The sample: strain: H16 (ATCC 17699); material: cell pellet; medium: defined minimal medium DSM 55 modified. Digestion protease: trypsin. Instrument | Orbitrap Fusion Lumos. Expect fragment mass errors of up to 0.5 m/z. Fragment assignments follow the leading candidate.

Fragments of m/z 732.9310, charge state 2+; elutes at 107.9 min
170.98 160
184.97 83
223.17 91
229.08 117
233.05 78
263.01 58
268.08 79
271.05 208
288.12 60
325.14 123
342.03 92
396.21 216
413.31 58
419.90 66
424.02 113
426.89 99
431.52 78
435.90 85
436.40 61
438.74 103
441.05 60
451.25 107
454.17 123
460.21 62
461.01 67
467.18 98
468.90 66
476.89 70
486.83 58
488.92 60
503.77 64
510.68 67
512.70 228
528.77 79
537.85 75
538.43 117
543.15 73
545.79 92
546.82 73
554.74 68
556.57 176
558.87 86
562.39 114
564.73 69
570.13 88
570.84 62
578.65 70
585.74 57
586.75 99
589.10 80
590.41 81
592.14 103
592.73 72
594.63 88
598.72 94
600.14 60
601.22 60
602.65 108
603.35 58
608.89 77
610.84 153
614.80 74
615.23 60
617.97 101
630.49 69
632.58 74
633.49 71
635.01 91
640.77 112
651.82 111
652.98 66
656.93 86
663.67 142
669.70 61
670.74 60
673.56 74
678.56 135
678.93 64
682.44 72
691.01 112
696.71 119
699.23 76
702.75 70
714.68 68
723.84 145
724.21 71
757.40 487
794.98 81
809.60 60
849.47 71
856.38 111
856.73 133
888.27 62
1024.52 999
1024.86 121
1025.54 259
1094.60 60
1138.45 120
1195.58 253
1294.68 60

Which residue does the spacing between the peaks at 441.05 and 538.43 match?
Taking the difference yields 97.38, in agreement with proline (P), residue mass 97.05.

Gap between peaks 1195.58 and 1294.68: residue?
The difference is 99.10, which corresponds to valine (V), residue mass 99.07.

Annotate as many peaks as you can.
- 170.98: b2
- 271.05: y2-NH3
- 288.12: y2
- 413.31: a5
- 424.02: b5-NH3
- 441.05: b5
- 512.70: y10(2+)
- 538.43: b6
- 592.14: b7-NH3
- 723.84: parent-H2O(2+)
- 757.40: y7
- 856.38: y8
- 1024.52: y10
- 1138.45: y11
- 1195.58: y12
- 1294.68: y13

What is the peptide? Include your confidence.
VAVGNPAVADALVLR
Match probability: 99%